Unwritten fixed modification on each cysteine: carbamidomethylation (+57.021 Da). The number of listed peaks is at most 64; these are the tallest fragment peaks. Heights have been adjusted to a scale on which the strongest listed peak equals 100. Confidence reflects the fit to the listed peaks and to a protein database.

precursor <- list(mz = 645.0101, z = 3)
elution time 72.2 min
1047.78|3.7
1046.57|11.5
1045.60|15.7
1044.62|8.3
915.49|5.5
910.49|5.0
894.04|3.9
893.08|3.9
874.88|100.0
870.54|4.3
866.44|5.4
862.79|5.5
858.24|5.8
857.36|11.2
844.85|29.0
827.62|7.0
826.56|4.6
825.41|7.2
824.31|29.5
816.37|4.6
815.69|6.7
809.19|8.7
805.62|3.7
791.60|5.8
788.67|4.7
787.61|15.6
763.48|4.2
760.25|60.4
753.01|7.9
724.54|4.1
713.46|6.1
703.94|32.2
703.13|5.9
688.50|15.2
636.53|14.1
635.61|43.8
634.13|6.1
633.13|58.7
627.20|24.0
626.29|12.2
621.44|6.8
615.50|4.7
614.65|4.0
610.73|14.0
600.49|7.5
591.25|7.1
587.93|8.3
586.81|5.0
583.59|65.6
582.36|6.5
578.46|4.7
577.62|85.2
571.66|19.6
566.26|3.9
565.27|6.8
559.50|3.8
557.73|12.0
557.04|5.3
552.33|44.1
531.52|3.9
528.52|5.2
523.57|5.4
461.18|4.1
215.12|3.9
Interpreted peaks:
y10^2+	565.27
y15^3+	583.59
y12^2+	703.94
y7	724.54
y13^2+	760.25
y14^2+	824.31
y15^2+ or b16^2+	874.88
b8-18	915.49
Likeliest peptide: ALTQLNYELYSTGGTK(+8)R(+10) - 0.85
Modifications: a heavy SILAC label on K16 and a heavy SILAC label on R17
Molecular formula: C72[13C]12H135N17[15N]6O28
Calculated monoisotopic mass: 1932.0072 Da
Error: +0.7 ppm
Bond coverage: 6 of 16
Source protein: Bifunctional purine biosynthesis protein PurH (purH, A6QFT1)
Observed mass: 1932.008 Da
Order not shown by the fragments: A1-L2, N6-Y7, E8-Y10, S11-R17

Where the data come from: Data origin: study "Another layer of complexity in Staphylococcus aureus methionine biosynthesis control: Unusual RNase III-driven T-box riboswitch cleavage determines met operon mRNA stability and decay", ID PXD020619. Taxonomy: Staphylococcus aureus subsp. aureus str. Newman. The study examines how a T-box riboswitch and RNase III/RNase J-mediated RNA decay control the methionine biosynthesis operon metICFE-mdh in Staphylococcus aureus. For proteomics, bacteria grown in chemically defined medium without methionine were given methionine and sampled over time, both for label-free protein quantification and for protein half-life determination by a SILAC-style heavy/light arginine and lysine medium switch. The enzyme used for digestion was trypsin. Precursors were fragmented using CID. Fragment m/z values are accurate only to about 0.5.